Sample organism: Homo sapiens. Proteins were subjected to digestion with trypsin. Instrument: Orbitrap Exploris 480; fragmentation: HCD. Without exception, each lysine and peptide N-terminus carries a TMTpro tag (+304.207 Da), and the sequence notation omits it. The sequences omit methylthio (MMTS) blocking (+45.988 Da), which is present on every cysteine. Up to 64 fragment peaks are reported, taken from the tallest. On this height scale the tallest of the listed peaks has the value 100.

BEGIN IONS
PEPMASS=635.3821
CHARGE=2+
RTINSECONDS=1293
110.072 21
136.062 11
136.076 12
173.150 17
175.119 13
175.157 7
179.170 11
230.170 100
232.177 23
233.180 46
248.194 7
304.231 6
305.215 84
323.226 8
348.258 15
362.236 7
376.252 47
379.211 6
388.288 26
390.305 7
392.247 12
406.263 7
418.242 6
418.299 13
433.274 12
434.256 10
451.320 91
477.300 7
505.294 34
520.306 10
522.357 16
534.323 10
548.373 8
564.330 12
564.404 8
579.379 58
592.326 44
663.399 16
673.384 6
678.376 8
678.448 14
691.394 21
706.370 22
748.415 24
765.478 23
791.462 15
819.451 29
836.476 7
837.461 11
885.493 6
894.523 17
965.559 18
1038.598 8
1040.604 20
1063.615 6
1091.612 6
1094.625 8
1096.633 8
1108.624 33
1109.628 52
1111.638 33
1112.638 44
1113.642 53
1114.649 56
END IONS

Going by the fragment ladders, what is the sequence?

Converting the precursor at m/z 635.3821 (2+) to neutral mass gives 1268.750 Da.

We read the y series from the C-terminus, starting from water plus a proton (19.018):
y1 451.320: +432.302 = K(+304.21)
y2 522.357: +71.037 = A
y3 579.379: +57.022 = G
y4 678.448: +99.069 = V
y5 765.478: +87.030 = S
y6 894.523: +129.045 = E
Delta (MH+ - last y): 375.23 = A with the terminal +304.21

We read the b series from the N-terminus, starting from a proton (1.007):
b1 376.252: +375.245 = A with the terminal +304.21
b2 505.294: +129.042 = E
b3 592.326: +87.032 = S
b4 691.394: +99.068 = V
b5 748.415: +57.021 = G
b6 819.451: +71.036 = A
Spacing between the final b ion and MH+ minus water: 432.30 = K(+304.21)

The peptide comes out as AESVGAK, calculated mass 1268.759 Da.

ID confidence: very high
Peak labels:
* 451.320 = y1
* 522.357 = y2
* 579.379 = y3
* 678.448 = y4
* 765.478 = y5
* 894.523 = y6
* 376.252 = b1
* 505.294 = b2
* 592.326 = b3
* 691.394 = b4
* 748.415 = b5
* 819.451 = b6
* 673.384 = b4-H2O
* 348.258 = a1
* 477.300 = a2
* 564.330 = a3
* 663.399 = a4
* 791.462 = a6
* 305.215 = tag ion